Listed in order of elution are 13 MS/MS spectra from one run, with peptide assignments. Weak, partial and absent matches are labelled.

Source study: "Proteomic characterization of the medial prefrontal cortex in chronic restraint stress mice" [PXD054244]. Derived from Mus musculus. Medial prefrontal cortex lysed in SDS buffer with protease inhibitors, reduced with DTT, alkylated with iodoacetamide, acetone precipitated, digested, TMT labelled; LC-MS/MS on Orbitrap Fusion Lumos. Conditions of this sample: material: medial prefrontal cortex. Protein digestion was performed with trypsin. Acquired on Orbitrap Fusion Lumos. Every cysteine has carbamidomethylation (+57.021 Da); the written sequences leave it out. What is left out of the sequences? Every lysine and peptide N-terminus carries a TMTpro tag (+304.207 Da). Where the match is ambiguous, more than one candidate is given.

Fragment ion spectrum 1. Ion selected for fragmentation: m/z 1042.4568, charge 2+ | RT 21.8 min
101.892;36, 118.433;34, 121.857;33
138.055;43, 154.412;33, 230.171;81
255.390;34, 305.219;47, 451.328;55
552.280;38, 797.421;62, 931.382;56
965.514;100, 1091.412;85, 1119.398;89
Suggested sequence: SCCSCCPAGCEK (probable, 90%)
PTMs: only the fixed ones
Molecular formula: C68[13C]14H136N20[15N]4O28S5
Share of listed intensity explained: 58%
Residues whose order the peaks leave open: S1-C2, C3-C6, P7-A8, G9-E11
Annotation:
305.219  intact tag
451.328  y(1)
552.280  b(2)
797.421  y(4)
965.514  y(6)
1091.412  a(6)
1119.398  b(6)

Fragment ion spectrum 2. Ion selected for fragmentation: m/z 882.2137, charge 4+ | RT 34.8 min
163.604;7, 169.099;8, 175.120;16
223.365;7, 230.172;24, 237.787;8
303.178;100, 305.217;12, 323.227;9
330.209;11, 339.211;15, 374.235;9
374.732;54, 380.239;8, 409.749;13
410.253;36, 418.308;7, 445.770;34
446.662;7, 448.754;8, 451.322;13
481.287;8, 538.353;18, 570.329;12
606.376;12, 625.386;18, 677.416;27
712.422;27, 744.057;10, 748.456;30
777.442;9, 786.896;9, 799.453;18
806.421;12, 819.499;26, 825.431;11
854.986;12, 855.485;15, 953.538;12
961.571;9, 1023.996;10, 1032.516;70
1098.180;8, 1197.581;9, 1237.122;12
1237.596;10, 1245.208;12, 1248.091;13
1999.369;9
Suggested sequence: VTTAAAAAATSQDPEQHLTELREPASGTNQR (possible, 60%)
Annotation:
175.120  y(1)
303.178  y(2)
305.217  intact tag
606.376  b(3)
677.416  b(4)
748.456  b(5)
819.499  b(6)
961.571  b(8)

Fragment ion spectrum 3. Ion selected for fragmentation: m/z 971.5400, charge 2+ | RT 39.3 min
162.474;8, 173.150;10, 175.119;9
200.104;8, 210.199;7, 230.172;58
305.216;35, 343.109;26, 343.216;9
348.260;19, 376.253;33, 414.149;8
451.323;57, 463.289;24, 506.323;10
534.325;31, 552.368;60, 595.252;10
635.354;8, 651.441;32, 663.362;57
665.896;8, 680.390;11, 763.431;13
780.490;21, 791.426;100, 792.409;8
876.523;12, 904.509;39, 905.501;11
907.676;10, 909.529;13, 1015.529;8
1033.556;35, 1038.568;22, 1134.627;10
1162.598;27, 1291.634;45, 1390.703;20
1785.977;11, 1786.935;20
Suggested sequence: ASAEQIEEEVTK (confident, 99%)
PTMs: only the fixed ones
Molecular formula: C71[13C]14H142N16[15N]4O30
Share of listed intensity explained: 74%
Residues whose order the peaks leave open: none
Annotation:
305.216  intact tag
348.260  a(1)
376.253  b(1)
451.323  y(1)
463.289  b(2)
506.323  a(3)
534.325  b(3)
552.368  y(2)
651.441  y(3)
663.362  b(4)
763.431  a(5)
780.490  y(4)
791.426  b(5)
904.509  b(6)
909.529  y(5)
1015.529  b(7)-H2O
1033.556  b(7)
1038.568  y(6)
1134.627  y(7)-NH3
1162.598  b(8)
1291.634  b(9)
1390.703  b(10)

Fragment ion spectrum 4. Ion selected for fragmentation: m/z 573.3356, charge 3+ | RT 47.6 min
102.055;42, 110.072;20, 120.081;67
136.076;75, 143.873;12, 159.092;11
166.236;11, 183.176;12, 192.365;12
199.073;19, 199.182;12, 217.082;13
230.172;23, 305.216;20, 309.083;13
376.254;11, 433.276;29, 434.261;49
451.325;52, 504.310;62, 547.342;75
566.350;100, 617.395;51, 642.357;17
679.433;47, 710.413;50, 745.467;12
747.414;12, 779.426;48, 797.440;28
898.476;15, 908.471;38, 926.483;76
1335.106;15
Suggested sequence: ELYSEILDK (confident, 99%)
PTMs: only the fixed ones
Molecular formula: C66[13C]14H130N12[15N]4O24
Share of listed intensity explained: 64%
Residues whose order the peaks leave open: none
Annotation:
102.055  imm E
136.076  imm Y
199.073  internal SE-H2O
217.082  internal SE
305.216  intact tag
434.261  b(1)
451.325  y(1)
547.342  b(2)
566.350  y(2)
679.433  y(3)
710.413  b(3)
779.426  b(4)-H2O
797.440  b(4)
908.471  b(5)-H2O
926.483  b(5)

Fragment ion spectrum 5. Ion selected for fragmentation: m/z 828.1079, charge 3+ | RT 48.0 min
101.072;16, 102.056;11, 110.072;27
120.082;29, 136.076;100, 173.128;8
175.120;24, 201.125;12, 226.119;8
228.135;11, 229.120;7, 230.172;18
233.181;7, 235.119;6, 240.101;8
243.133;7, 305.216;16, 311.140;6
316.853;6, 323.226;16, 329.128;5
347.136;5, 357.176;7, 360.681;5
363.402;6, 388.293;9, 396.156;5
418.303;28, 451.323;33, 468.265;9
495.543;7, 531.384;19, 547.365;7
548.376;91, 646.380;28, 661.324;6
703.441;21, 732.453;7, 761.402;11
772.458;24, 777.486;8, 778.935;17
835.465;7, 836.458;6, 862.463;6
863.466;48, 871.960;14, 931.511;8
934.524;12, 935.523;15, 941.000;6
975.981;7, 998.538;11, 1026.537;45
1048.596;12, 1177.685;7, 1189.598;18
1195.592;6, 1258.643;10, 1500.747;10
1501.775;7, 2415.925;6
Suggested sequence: ILGDCYYCVSGLTQPK (confident, 99%)
PTMs: only the fixed ones
Molecular formula: C98[13C]14H178N22[15N]4O32S2
Share of listed intensity explained: 48%
Residues whose order the peaks leave open: G3-D4, C8-L12, T13-Q14
Annotation:
101.072  imm Q
136.076  imm Y
226.119  internal QP
305.216  intact tag
418.303  b(1)
451.323  y(1)
531.384  b(2)
548.376  y(2)
703.441  b(4)
777.486  y(4)
863.466  b(5)
998.538  a(6)
1026.537  b(6)
1189.598  b(7)

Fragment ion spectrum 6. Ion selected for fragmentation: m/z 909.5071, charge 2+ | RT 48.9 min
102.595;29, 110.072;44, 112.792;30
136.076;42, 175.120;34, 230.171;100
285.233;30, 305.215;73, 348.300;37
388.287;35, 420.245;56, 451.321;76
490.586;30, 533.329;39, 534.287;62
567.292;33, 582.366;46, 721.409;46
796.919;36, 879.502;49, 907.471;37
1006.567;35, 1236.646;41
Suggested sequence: DLTSWVTEMK (confident, 99%)
PTMs: only the fixed ones
Molecular formula: C69[13C]14H134N14[15N]4O24S
Share of listed intensity explained: 43%
Residues whose order the peaks leave open: T3-S4, T7-E8
Annotation:
305.215  intact tag
420.245  b(1)
451.321  y(1)
533.329  b(2)
582.366  y(2)
721.409  b(4)
907.471  b(5)
1006.567  b(6)
1236.646  b(8)

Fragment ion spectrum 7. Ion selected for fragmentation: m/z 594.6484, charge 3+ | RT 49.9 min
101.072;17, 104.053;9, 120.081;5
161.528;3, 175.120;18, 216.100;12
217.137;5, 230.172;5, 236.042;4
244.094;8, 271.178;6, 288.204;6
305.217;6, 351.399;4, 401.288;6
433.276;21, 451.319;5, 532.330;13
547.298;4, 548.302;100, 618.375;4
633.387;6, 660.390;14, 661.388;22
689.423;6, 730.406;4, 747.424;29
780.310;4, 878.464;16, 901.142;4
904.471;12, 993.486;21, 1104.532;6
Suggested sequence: QDLQDMSQMILR (confident, 99%)
PTMs: only the fixed ones
Molecular formula: C68[13C]7H129N19[15N]2O24S2
Share of listed intensity explained: 86%
Residues whose order the peaks leave open: none
Annotation:
101.072  imm Q
104.053  imm M
175.120  y(1)
216.100  internal SQ
244.094  internal QD
271.178  y(2)-NH3
288.204  y(2)
305.217  intact tag
401.288  y(3)
433.276  b(1)
532.330  y(4)
548.302  b(2)
633.387  a(3)
660.390  y(5)
661.388  b(3)
747.424  y(6)
878.464  y(7)
904.471  b(5)
993.486  y(8)
1104.532  b(7)-H2O

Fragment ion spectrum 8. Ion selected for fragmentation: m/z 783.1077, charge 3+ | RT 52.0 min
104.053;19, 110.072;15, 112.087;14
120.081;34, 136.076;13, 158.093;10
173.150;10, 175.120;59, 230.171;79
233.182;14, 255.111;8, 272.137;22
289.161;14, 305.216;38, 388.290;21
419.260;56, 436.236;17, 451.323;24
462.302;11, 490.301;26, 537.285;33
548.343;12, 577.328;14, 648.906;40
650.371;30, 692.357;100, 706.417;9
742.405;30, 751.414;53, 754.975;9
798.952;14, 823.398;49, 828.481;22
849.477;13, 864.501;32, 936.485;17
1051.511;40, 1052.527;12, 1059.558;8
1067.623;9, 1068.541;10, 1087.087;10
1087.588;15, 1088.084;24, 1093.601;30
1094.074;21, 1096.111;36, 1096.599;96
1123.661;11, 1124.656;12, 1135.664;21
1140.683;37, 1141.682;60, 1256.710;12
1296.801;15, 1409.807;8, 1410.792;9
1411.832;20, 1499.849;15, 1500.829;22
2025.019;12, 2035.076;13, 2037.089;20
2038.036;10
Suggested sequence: NASDMIDKLTLTFNR (confident, 99%)
PTMs: only the fixed ones
Molecular formula: C90[13C]14H173N23[15N]4O31S
Share of listed intensity explained: 57%
Residues whose order the peaks leave open: none
Annotation:
104.053  imm M
112.087  imm R-NH3
120.081  imm F
158.093  y(1)-NH3
175.120  y(1)
272.137  y(2)-NH3
289.161  y(2)
305.216  intact tag
419.260  b(1)
436.236  y(3)
462.302  a(2)
490.301  b(2)
537.285  y(4)
548.343  internal DK
577.328  b(3)
648.906  y(8)(2+)
650.371  y(5)
692.357  b(4)
706.417  y(9)(2+)
742.405  b(8)(2+)
751.414  y(6)
798.952  b(9)(2+)
823.398  b(5)
828.481  y(11)(2+)
849.477  b(10)(2+)
864.501  y(7)
936.485  b(6)
1051.511  b(7)
1087.087  b(14)(2+)
1087.588  b(14)(2+) iso1
1088.084  b(14)(2+) iso2
1296.801  y(8)
1411.832  y(9)

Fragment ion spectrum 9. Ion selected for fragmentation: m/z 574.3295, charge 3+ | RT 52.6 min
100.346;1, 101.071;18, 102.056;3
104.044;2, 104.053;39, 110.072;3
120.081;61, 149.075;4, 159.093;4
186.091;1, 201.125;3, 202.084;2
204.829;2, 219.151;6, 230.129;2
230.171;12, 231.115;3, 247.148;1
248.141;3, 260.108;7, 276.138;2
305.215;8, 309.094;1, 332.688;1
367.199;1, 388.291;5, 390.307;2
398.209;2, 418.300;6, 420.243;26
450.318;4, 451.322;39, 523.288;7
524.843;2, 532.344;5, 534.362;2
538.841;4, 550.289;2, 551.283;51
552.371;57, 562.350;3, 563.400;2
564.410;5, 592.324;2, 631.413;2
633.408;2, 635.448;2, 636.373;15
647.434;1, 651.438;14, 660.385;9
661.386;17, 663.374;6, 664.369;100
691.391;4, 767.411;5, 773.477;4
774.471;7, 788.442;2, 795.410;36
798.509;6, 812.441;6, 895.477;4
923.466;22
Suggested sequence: DMLMQFVTK (confident, 99%)
PTMs: only the fixed ones
Molecular formula: C65[13C]14H131N13[15N]4O20S2
Share of listed intensity explained: 76%
Residues whose order the peaks leave open: none
Annotation:
101.071  imm Q
104.053  imm M
120.081  imm F
201.125  internal VT
260.108  internal MQ
305.215  intact tag
420.243  b(1)
451.322  y(1)
523.288  a(2)
534.362  y(2)-H2O
551.283  b(2)
552.371  y(2)
636.373  a(3)
651.438  y(3)
664.369  b(3)
767.411  a(4)
795.410  b(4)
798.509  y(4)
895.477  a(5)
923.466  b(5)

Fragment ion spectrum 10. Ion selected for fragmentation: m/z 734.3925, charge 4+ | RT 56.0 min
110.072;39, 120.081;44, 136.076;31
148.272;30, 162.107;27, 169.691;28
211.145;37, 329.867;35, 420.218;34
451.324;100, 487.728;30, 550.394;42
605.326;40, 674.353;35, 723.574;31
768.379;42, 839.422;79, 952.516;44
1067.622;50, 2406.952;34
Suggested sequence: EGNYAIVANVESMDYDPLVVK (probable, 90%)
PTMs: only the fixed ones
Molecular formula: C119[13C]14H210N26[15N]4O41S
Share of listed intensity explained: 45%
Residues whose order the peaks leave open: E1-N3, Y4-A5, V7-V19
Annotation:
136.076  imm Y
211.145  internal PL
451.324  y(1)
550.394  y(2)
605.326  b(3)
839.422  b(5)
952.516  b(6)

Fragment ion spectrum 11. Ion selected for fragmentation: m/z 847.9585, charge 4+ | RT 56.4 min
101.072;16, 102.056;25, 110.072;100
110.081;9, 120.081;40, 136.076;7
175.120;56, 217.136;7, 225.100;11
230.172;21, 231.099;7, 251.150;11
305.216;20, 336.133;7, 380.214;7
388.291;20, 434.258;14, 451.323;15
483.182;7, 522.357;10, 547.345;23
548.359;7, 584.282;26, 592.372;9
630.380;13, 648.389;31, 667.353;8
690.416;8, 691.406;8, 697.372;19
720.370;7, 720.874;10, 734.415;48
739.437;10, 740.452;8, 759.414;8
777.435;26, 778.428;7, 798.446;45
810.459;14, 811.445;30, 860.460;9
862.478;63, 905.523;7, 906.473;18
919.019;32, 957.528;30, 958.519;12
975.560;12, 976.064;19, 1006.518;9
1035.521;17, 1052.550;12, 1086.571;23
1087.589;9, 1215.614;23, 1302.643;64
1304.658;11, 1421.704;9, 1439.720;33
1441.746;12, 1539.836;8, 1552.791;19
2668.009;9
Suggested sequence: ELTEEEKQQILHSEEFLIFFDR (confident, 99%)
PTMs: only the fixed ones
Molecular formula: C142[13C]14H240N32[15N]4O47
Share of listed intensity explained: 78%
Residues whose order the peaks leave open: F19-D21
Annotation:
101.072  imm Q
102.056  imm E
110.072  imm H
120.081  imm F
175.120  y(1)
225.100  internal HS
231.099  internal TE
251.150  internal LH
305.216  intact tag
434.258  b(1)
547.345  b(2)
584.282  y(4)
630.380  b(3)-H2O
648.389  b(3)
690.416  internal EKQ
697.372  y(5)
734.415  b(7)(2+)
759.414  b(4)-H2O
777.435  b(4)
798.446  b(8)(2+)
810.459  y(6)
811.445  b(15)(3+)
860.460  b(16)(3+)
862.478  b(9)(2+)
906.473  b(5)
919.019  b(10)(2+)
957.528  y(7)
975.560  b(11)(2+)
976.064  b(11)(2+) iso1
1035.521  b(6)
1086.571  y(8)
1215.614  y(9)
1302.643  y(10)
1421.704  y(11)-H2O
1439.720  y(11)
1552.791  y(12)

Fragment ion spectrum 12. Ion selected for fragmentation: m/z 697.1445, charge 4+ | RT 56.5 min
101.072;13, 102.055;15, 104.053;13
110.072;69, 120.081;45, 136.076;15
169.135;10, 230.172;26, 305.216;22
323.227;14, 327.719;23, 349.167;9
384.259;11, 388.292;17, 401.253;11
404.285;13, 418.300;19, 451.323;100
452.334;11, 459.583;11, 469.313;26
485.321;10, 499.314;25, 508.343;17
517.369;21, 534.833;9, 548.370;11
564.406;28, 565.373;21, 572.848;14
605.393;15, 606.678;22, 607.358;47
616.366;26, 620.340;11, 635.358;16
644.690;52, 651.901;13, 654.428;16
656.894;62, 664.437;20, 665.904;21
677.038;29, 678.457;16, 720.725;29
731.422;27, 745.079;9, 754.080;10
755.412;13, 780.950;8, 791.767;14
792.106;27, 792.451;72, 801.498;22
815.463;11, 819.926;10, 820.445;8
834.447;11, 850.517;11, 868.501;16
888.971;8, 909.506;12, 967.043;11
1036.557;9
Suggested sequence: VIFHPVFSVMVSASEDATIK (confident, 99%)
PTMs: only the fixed ones
Molecular formula: C116[13C]14H207N25[15N]4O35S
Share of listed intensity explained: 46%
Residues whose order the peaks leave open: P5-V6, S12-T18
Annotation:
102.055  imm E
104.053  imm M
110.072  imm H
120.081  imm F
305.216  intact tag
401.253  b(4)(2+)
404.285  b(1)
451.323  y(1)
499.314  b(6)(2+)
517.369  b(2)
564.406  y(2)
572.848  b(7)(2+)
607.358  b(8)-H2O(2+)
616.366  b(8)(2+)
656.894  b(9)-H2O(2+)
664.437  b(3)
665.904  b(9)(2+)
731.422  b(10)(2+)
780.950  b(11)(2+)
801.498  b(4)
815.463  b(12)-H2O(2+)

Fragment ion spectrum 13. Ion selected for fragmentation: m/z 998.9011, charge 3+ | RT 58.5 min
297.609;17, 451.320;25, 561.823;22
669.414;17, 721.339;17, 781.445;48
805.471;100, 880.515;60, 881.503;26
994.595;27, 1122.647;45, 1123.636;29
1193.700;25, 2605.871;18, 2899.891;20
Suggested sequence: FLSEVLEAQEAQSQLLVPEQK (probable, 90%)
PTMs: only the fixed ones
Molecular formula: C122[13C]14H222N28[15N]4O42
Share of listed intensity explained: 56%
Residues whose order the peaks leave open: F1-E4, L6-E7, A8-V17, P18-Q20
Annotation:
451.320  y(1)
781.445  b(4)
805.471  y(4)
880.515  b(5)
1122.647  b(7)